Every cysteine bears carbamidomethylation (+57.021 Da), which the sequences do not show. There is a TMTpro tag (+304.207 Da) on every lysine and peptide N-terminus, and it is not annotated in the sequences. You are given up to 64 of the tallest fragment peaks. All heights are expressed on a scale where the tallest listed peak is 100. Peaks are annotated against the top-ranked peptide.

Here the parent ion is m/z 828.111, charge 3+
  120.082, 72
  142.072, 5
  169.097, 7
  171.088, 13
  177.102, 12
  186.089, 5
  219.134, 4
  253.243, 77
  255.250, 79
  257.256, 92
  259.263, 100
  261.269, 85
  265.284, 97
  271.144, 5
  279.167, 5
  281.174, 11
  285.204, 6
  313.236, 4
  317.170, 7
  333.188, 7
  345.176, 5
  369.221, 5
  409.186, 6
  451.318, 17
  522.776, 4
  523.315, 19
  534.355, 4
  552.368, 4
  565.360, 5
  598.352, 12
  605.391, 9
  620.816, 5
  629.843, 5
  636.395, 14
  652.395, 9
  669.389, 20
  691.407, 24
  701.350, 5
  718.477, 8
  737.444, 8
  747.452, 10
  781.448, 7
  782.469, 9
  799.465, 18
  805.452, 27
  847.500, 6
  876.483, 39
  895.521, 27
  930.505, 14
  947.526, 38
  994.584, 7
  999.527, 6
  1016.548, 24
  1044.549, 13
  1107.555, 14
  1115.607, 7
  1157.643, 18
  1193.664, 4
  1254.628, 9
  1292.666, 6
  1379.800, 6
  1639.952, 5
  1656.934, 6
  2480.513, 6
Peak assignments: y(1) +K 451.318; y(2) +M[+15.9949] 598.352; y(3) +A 669.389; y(4) +I 782.469; y(7) +GFE 1115.607; b(2) +AF 523.315; b(4) +PA 691.407; b(5) +N 805.452; b(6) +A 876.483; b(7) +A 947.526; b(8) +C 1107.555; b(9) +F 1254.628; y(2)-CH4SO 534.355; y(3)-CH4SO 605.391; y(4)-CH4SO 718.477; y(6)-CH4SO 994.584; b(7)-NH3 930.505; F immonium 120.082
Candidate: AFPANAACFLGFEIAM[+15.9949]K 99%
Cleavages seen: 12 of 16 | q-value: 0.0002 | Protein match: Mitochondrial carnitine/acylcarnitine carrier protein (Slc25a20, G3IB81) | Precursor neutral mass: 2481.311 Da

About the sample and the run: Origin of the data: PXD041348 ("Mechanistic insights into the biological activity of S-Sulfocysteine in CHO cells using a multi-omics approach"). Sample species: Cricetulus griseus. Sample details: run type: fraction series; strain: CHO-K1 GS; material: cells; extract: tryptic peptides, high pH reversed-phase fraction; fraction: fraction 4. Digestion enzyme: trypsin. The experiment used timsTOF Pro as its mass spectrometer.